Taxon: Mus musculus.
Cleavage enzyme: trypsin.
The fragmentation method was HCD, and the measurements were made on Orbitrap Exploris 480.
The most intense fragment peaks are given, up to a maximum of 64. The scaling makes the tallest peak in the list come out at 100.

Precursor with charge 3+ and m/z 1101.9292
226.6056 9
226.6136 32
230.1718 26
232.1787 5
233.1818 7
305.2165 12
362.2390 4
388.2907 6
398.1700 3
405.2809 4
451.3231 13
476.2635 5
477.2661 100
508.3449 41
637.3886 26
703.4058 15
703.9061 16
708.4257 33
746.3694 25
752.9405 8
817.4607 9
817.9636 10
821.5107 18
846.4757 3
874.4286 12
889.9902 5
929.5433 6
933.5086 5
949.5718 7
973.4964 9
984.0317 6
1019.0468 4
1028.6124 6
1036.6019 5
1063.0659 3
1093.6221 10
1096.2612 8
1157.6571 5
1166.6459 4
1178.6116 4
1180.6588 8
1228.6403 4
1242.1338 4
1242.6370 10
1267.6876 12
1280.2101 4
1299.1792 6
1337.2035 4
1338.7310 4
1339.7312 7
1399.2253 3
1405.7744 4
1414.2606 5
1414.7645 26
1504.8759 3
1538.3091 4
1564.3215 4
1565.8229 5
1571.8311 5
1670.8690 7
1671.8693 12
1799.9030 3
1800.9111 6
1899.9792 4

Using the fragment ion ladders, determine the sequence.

At charge 3+, a precursor m/z of 1101.9292 gives a neutral mass of 3302.766 Da.

The y series goes from the C-terminus, and its starting value is water plus a proton (19.018):
y1 451.3231: +432.3053 = K(+304.21)
y2 508.3449: +57.0218 = G
y3 637.3886: +129.0437 = E
y4 708.4257: +71.0371 = A
y5 821.5107: +113.0850 = L/I
y6 949.5718: +128.0611 = Q
y7 1036.6019: +87.0301 = S
y8 1093.6221: +57.0202 = G
y9 1180.6588: +87.0367 = S
y10 1267.6876: +87.0288 = S
y11 1338.7310: +71.0434 = A
y 1670.8690: +332.1380 = residues left unassigned
y 1799.9030: +129.0340 = E
MH+ exceeds the last y ion by 1503.87, corresponding to residues left unassigned

b series (read from the N-terminus; start 1.007, a proton):
b1 362.2390: +361.2317 = G with the terminal +304.21
b2 477.2661: +115.0271 = D
b 746.3694: +269.1033 = residues left unassigned
b 874.4286: +128.0592 = Q
b 973.4964: +99.0678 = V
b 1504.8759: +531.3795 = maybe K(+304.21) + V; order not shown

That gives [TMTpro]-GD[269.1033 Da]QV[531.3795 Da]E[332.1380 Da]ASSGSQLAEGK[TMTpro]; these steps do not settle the rest. Leu and Ile weigh the same, so both are written L.

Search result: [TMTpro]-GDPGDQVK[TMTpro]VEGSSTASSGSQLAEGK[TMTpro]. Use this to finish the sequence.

269.1033 = PGD (calculated 269.101)
531.3795 = K[TMTpro]V (calculated 531.371)
332.1380 = GSST (calculated 332.133)
Calculated mass 3302.741 Da; observed 3302.766 Da.

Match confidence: 0.99
Marked peaks:
| m/z | ion |
|---|---|
| 451.3231 | y1 +K[TMTpro] |
| 508.3449 | y2 +G |
| 637.3886 | y3 +E |
| 708.4257 | y4 +A |
| 821.5107 | y5 +L |
| 949.5718 | y6 +Q |
| 1036.6019 | y7 +S |
| 1093.6221 | y8 +G |
| 1180.6588 | y9 +S |
| 1267.6876 | y10 +S |
| 1338.7310 | y11 +A |
| 1670.8690 | y15 |
| 1799.9030 | y16 +E |
| 1414.2606 | y23^2+ |
| 362.2390 | b1 +[TMTpro]-G |
| 477.2661 | b2 +D |
| 746.3694 | b5 +PGD |
| 874.4286 | b6 +Q |
| 973.4964 | b7 +V |
| 703.4058 | b8^2+ +K[TMTpro] |
| 1504.8759 | b9 +V |
| 752.9405 | b9^2+ |
| 817.4607 | b10^2+ +E |
| 1019.0468 | b15^2+ |
| 1242.1338 | b20^2+ |
| 1096.2612 | precursor-NH3^3+ |
| 398.1700 | int(PGDQ) |
| 929.5433 | int(PGDQVK[TMTpro]) |
| 305.2165 | tag ion |
| 703.9061 | b8^2+ isotope |
| 817.9636 | b10^2+ isotope |
| 1242.6370 | b20^2+ isotope |
| 1671.8693 | y15 isotope |
| 1800.9111 | y16 isotope |